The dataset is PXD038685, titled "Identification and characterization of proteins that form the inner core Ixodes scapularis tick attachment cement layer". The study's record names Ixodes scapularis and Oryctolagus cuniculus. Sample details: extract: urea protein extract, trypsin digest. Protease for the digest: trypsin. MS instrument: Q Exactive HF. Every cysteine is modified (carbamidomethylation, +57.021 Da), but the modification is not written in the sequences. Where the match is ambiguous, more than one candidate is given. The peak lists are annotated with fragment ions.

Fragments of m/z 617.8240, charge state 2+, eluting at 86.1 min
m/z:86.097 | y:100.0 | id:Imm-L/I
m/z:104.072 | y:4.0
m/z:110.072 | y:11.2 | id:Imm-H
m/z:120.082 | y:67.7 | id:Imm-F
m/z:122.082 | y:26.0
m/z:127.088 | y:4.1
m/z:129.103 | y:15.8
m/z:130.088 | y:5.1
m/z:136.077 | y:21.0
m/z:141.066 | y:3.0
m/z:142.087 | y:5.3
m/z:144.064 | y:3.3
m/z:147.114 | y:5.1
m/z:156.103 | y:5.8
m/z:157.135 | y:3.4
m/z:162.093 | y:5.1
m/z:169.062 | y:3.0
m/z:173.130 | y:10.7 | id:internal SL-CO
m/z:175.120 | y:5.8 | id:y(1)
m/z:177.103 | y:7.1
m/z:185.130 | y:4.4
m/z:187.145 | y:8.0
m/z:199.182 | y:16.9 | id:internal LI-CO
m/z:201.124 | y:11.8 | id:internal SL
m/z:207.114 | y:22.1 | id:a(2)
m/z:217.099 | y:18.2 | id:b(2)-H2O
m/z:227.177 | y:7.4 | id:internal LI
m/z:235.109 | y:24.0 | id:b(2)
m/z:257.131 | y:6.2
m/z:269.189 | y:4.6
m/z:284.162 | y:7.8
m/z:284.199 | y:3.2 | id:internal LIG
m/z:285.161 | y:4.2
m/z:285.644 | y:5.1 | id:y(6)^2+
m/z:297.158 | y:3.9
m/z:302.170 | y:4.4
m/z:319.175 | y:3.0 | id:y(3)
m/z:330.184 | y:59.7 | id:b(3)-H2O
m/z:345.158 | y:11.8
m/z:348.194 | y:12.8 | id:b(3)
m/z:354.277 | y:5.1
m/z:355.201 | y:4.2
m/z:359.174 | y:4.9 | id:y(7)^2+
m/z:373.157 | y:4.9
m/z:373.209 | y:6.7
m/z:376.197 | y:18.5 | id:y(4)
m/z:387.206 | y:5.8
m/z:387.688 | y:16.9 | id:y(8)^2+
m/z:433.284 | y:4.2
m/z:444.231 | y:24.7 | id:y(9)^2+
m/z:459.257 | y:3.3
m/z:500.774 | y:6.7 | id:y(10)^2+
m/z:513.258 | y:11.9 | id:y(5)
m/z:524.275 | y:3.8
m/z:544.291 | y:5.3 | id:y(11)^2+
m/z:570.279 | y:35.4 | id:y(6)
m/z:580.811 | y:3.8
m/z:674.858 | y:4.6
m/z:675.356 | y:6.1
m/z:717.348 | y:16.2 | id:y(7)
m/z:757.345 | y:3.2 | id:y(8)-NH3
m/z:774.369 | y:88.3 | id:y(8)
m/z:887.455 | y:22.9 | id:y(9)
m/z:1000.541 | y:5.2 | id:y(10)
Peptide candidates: {"FSLIGFGHGSGR": 0.99}
Chemical formula: C56H83N17O15 | Calculated mass: 1233.6255 Da | Mass error: +6.5 ppm | Intensity explained: 74% | Cleavages seen: 10 of 11 | Neutral mass: 1233.633 Da